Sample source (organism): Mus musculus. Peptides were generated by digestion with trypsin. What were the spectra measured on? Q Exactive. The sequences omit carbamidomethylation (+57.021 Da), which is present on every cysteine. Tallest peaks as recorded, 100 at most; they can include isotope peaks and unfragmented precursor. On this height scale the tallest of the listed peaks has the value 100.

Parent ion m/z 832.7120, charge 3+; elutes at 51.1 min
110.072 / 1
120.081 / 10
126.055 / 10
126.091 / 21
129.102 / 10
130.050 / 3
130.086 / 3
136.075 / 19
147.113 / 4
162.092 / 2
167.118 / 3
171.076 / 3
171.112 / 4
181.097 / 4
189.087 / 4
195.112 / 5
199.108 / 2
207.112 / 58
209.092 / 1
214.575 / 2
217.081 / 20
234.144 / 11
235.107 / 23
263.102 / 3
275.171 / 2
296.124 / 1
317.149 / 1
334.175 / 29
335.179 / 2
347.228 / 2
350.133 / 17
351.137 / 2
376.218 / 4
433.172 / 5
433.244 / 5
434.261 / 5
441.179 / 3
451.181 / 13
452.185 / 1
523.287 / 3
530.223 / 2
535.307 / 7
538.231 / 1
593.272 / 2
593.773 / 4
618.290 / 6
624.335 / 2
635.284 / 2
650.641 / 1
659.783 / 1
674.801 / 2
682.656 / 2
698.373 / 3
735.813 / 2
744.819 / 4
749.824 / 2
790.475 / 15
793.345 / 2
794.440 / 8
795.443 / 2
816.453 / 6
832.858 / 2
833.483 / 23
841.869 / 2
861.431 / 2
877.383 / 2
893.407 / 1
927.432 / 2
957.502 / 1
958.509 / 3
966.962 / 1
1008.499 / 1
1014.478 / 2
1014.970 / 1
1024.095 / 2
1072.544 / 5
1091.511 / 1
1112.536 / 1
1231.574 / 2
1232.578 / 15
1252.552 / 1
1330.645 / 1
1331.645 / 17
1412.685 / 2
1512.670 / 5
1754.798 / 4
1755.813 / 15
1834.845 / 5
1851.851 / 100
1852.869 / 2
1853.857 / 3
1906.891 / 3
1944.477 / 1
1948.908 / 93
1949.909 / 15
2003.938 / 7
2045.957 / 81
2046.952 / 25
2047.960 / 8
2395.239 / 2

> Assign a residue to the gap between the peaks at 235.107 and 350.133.
Observed difference: 115.026. Matching residue: aspartate (D). Residue mass: 115.027.

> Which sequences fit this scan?
SFDTPPPPMDEK(+42.01)HNYYTSISK (prob. 99%)

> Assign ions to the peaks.
imm. H = 110.072; imm. F = 120.081; imm. K(ac)-NH3 = 126.091; y1-H2O = 129.102; y1-NH3 = 130.086; imm. Y = 136.075; y1 = 147.113; internal PP-CO = 167.118; internal TS-H2O = 171.076; internal TP-CO = 171.112; internal TP-H2O = 181.097; internal TS = 189.087; internal PP = 195.112; internal TP = 199.108; a2 = 207.112; internal DT = 217.081; y2 = 234.144; b2 = 235.107; internal FD = 263.102; y3 = 347.228; b3 = 350.133; b3 isotope = 351.137; b4-H2O = 433.172; y4 = 434.261; internal NYY = 441.179; b4 = 451.181; b4 isotope = 452.185; b5-H2O = 530.223; y5 = 535.307; internal PPPMD = 538.231; internal PPPPMD = 635.284; y6 = 698.373; y7 = 861.431; y17-H2O²⁺ = 1014.478; y9 = 1112.536; y14 = 1754.798; y15 = 1851.851; y15 isotope = 1852.869; y15 2nd isotope = 1853.857; y16 = 1948.908; y16 isotope = 1949.909; y17 = 2045.957; y17 isotope = 2046.952; y17 2nd isotope = 2047.960

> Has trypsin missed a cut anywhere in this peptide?
Missed sites: 0.